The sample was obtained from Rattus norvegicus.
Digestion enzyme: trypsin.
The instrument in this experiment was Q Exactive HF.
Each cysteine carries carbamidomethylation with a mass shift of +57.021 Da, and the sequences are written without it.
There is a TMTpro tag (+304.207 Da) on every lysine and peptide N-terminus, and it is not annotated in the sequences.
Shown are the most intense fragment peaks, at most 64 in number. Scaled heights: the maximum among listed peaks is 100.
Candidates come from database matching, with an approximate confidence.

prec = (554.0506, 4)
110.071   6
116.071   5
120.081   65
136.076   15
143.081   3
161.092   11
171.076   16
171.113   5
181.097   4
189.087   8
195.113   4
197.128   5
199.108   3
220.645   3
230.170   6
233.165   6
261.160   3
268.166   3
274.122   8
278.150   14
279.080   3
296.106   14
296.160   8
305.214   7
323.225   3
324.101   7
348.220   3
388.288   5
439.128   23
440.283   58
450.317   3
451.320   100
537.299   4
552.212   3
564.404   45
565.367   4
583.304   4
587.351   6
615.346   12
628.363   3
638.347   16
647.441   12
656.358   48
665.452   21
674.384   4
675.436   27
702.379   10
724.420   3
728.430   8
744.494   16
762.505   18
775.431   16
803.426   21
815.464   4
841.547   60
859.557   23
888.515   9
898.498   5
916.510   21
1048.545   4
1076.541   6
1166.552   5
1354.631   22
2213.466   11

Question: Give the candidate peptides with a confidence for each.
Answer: TSYFLCYDPPTIK
Posterior probability: 0.99

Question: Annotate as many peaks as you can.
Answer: y1 (451.320); y2 (564.404); y3 (665.452); y4 (762.505); y5 (859.557); b3 (656.358); b4 (803.426); b5 (916.510); b6 (1076.541); b8 (1354.631); y3-H2O (647.441); y4-H2O (744.494); y5-H2O (841.547); b3-H2O (638.347); b5-H2O (898.498); a3 (628.363); a4 (775.431); a5 (888.515); a6 (1048.545); internal PT-CO (171.113); internal PT-H2O (181.097); internal PP (195.113); internal PT (199.108); internal FL-CO (233.165); internal FL (261.160); internal LC (274.122); internal PPT-H2O (278.150); internal CY-CO (296.106); internal PPT (296.160); internal CY (324.101); internal CYD (439.128); internal LCYD (552.212); imm F (120.081); imm Y (136.076); whole tag (305.214)